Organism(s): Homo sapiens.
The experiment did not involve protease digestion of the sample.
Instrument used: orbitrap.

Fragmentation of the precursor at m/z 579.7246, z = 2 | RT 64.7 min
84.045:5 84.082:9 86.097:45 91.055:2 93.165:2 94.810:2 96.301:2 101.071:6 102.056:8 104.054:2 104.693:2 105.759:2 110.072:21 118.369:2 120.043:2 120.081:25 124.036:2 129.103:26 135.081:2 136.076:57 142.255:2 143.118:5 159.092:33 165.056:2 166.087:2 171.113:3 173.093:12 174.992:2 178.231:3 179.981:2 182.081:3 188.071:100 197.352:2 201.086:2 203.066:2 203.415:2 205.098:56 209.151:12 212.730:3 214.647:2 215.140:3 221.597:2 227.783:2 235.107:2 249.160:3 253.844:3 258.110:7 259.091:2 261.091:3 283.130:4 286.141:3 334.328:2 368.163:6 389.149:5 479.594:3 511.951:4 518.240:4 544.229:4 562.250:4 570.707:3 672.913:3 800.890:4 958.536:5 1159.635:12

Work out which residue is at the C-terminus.
Tryptophan, W.

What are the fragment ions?
y_1+ 205.098; y_2+ 368.163; b_2+ 261.091; b_3+ 389.149; imm. E-H2O 84.045; imm. Q 101.071; imm. E 102.056; imm. M 104.054; imm. Y 136.076; imm. W 159.092

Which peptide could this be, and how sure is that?
MEQEGSEYW, high

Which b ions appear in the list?
b2 and b3.

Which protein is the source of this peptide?
HLA class I histocompatibility antigen, alpha chain E (HLA-E, P13747), residues 73 to 81.

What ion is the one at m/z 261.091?
The peak at m/z 261.091 belongs to b_2+, i.e. the first 2 residues (ME), charge 1+.